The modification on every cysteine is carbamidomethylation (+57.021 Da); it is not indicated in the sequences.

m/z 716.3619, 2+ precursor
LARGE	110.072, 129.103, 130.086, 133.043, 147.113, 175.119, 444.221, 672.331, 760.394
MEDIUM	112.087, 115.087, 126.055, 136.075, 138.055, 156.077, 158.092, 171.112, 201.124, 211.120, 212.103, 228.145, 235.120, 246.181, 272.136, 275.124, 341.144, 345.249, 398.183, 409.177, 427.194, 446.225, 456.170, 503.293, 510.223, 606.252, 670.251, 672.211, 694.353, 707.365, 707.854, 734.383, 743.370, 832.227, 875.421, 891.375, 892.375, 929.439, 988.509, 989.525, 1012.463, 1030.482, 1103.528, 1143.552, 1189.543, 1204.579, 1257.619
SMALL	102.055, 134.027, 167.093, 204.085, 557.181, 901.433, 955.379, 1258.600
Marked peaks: 175.119 (y1+ +R) | 503.293 (y4+ +TLN) | 760.394 (y6+ +QE) | 875.421 (y7+ +D) | 988.509 (y8+ +L) | 1103.528 (y9+ +D) | 1204.579 (y10+ +T) | 228.145 (b2+ +AR) | 444.221 (b4+ +TD) | 672.331 (b6+ +LD) | 929.439 (b8+ +QE) | 1030.482 (b9+ +T) | 1143.552 (b10+ +L) | 1257.619 (b11+ +N) | 158.092 (y1-NH3+) | 272.136 (y2-NH3+) | 743.370 (y6-NH3+) | 211.120 (b2-NH3+) | 427.194 (b4-NH3+) | 1012.463 (b9-H2O+) | 901.433 (a8+) | 707.365 (prec-H2O++) | 707.854 (prec-NH3++) | 102.055 (E immonium) | 112.087 (R-NH3 immonium)
Proposed sequence: ARTDLDQETLNR - firm
Elemental formula: C57H98N20O23
Monoisotopic mass: 1430.7114 Da
Precursor error: -1.5 ppm
Explained intensity: 44%
Protein match: Intermediate filament tail domain protein (M513_03707, A0A085NGU4)
Position in protein: 257-268
Observed mass: 1430.709 Da
Order taken from the database: A1-R2, Q7-E8

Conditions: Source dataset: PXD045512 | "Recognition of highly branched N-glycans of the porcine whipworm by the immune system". Species sampled: Trichuris suis. Digest: trypsin. The mass spectrometer used for acquisition was Q Exactive.